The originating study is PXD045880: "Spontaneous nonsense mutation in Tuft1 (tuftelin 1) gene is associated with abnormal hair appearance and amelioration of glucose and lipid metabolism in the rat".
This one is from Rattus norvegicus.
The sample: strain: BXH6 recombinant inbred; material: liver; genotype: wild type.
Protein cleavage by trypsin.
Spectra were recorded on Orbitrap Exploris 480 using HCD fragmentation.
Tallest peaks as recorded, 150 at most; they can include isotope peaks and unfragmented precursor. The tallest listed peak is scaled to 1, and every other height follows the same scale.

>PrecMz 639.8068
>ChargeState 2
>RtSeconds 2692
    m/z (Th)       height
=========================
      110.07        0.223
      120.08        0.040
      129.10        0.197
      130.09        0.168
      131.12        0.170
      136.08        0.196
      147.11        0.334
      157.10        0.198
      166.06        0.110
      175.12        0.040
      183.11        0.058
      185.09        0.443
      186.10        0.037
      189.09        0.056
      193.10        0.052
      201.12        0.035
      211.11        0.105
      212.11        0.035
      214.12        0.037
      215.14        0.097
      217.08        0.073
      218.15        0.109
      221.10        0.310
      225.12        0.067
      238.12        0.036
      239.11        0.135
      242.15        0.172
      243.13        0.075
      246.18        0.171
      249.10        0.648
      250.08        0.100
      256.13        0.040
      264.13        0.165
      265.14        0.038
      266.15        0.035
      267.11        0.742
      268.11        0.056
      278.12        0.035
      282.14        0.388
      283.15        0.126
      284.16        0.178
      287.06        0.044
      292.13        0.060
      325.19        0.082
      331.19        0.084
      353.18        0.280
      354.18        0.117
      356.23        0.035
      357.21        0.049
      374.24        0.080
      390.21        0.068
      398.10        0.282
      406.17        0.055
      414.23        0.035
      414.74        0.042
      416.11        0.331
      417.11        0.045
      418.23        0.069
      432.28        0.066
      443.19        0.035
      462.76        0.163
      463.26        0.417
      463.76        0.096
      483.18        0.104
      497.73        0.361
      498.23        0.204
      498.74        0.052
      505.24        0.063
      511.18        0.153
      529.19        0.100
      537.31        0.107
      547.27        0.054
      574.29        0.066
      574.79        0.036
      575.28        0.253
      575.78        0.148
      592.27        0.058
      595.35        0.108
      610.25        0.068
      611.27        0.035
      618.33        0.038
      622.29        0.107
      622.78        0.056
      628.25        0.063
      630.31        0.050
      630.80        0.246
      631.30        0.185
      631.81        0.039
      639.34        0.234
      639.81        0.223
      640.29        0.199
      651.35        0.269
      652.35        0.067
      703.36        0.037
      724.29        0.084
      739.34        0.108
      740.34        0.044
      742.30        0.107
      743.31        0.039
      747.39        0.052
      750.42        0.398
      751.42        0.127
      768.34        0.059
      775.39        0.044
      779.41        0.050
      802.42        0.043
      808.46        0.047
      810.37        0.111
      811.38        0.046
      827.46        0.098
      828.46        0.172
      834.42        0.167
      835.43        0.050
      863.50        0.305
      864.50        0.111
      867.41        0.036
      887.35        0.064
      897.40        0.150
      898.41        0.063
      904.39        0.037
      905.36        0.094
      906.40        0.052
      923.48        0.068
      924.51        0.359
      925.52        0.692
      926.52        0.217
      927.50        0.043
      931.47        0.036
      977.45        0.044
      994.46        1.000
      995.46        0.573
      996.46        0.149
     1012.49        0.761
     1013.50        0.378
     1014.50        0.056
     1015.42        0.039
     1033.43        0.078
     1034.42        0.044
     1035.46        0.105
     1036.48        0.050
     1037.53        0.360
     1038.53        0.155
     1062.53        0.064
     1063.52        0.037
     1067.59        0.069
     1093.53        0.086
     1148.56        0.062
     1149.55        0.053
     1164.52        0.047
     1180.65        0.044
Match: EHC(+45.99)IVNYQVK (99%)
Modified residues: methylthio (MMTS) blocking on C3
Molecular formula: C55H87N15O16S2
Calculated monoisotopic mass: 1277.5897 Da
Matched intensity: 39%
Backbone bonds with an ion: 9 of 9
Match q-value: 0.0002
Source protein: Carboxymethylenebutenolidase homolog (Cmbl, Q7TP52)
Location: 196-205
Taxon: Rattus norvegicus
Order not fixed by the main ion series: none
Ion assignments: immonium H 110.07; y1-H2O+ 129.10; y1-NH3+ 130.09; immonium Y 136.08; y1+ 147.11; a2+ 239.11; y2+ 246.18; b2-H2O+ 249.10; b2+ 267.11; b2+ iso1 268.11; y3-H2O+ 356.23; y3-NH3+ 357.21; y3+ 374.24; b3-H2O+ 398.10; internal NYQ 406.17; b3+ 416.11; b3+ iso1 417.11; internal VNYQ 505.24; b4-H2O+ 511.18; b4+ 529.19; y4+ 537.31; y9++ 575.28; y9++ iso1 575.78; b5-H2O+ 610.25; prec-H2O++ 630.80; prec-H2O++ iso1 631.30; prec-H2O++ iso2 631.81; prec++ 639.81; y5+ 651.35; y5+ iso1 652.35; b6-H2O+ 724.29; b6+ 742.30; b6+ iso1 743.31; y6+ 750.42; y6+ iso1 751.42; y7+ 863.50; y7+ iso1 864.50; b7-H2O+ 887.35; b7+ 905.36; y8+ 1012.49; y8+ iso1 1013.50; y8+ iso2 1014.50; b8-H2O+ 1015.42; b8+ 1033.43